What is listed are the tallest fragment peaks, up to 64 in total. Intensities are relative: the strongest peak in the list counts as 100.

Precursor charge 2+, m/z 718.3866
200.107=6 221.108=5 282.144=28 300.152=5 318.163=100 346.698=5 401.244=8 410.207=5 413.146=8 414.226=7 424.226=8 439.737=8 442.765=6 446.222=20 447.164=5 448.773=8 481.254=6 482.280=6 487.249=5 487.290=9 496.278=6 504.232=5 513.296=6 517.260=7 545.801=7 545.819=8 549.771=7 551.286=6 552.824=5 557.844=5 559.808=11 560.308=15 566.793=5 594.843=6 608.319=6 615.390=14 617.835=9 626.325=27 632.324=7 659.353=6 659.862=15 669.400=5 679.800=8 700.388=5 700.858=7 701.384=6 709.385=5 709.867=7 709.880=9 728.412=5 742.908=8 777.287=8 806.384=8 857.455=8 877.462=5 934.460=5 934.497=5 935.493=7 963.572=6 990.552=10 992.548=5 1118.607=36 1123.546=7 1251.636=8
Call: AIKSSKMMLQPTT
Estimated probability: 0.99
Mods: none
Formula: C61H110N16O19S2
Mass error: +0.8 ppm
Intensity explained: 47%
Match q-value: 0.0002
Protein match: Angiopoietin-related protein 3 (Angptl3, Q9R182)
Protein positions: 443-455
Precursor neutral mass: 1434.759 Da
Interpreted peaks:
y3-H2O 300.152
y3 318.163
y4 446.222
b5 487.290
internal MMLQ 504.232
b10-NH3++ 551.286
b10++ 559.808
b10++ isotope 560.308
b6 615.390
y11++ 626.325
precursor-H2O++ 709.385
precursor-NH3++ 709.867
b7-H2O 728.412
b8 877.462
b9 990.552
b10 1118.607
y10 1123.546
y11 1251.636

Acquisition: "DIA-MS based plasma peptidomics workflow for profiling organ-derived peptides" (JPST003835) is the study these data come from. The sample under study is from Mus musculus. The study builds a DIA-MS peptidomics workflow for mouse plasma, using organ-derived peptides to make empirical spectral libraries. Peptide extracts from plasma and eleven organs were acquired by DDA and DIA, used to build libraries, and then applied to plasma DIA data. The sample: material: kidney; extract: endogenous peptide extract. There was no protease digestion in this experiment. Run on timsTOF HT.